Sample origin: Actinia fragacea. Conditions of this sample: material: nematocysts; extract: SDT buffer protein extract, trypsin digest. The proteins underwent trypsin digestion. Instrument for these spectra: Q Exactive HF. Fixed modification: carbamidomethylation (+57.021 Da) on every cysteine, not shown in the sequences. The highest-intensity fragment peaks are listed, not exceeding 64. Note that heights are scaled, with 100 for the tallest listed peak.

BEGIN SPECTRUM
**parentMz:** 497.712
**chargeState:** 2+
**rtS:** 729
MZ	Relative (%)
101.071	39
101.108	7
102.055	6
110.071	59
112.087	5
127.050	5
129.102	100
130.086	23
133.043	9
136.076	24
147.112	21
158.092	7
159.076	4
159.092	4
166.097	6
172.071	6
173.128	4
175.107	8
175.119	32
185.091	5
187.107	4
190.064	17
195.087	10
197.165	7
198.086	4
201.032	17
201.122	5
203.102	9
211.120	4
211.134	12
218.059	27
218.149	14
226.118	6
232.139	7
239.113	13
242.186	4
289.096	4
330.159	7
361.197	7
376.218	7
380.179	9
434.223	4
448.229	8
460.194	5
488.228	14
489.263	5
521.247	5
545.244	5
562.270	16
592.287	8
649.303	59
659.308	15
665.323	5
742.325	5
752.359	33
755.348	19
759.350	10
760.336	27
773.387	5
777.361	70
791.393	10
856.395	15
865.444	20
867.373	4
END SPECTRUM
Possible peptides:
* GCQSNSWR (0.99)
Elemental formula: C39H59N15O14S
Explained intensity: 38%
Bond coverage: 6 of 7
Observed mass: 993.409 Da
Assigned peaks:
* 101.071 = Imm-Q
* 112.087 = Imm-R-NH3
* 133.043 = Imm-C(cam)
* 158.092 = y1-NH3
* 159.092 = Imm-W
* 175.119 = y1
* 190.064 = a2
* 218.059 = b2
* 361.197 = y2
* 380.179 = y6-H2O++
* 448.229 = y3
* 460.194 = y7-H2O++
* 545.244 = y4-NH3
* 562.270 = y4
* 649.303 = y5
* 759.350 = y6-H2O
* 760.336 = y6-NH3
* 777.361 = y6
Likely interfering peptide: KLSSAMSAAK (2+), giving y1 147.112, y2 218.149, b2 242.186, y4 376.218, y7 665.323, y8 752.359, y9 865.444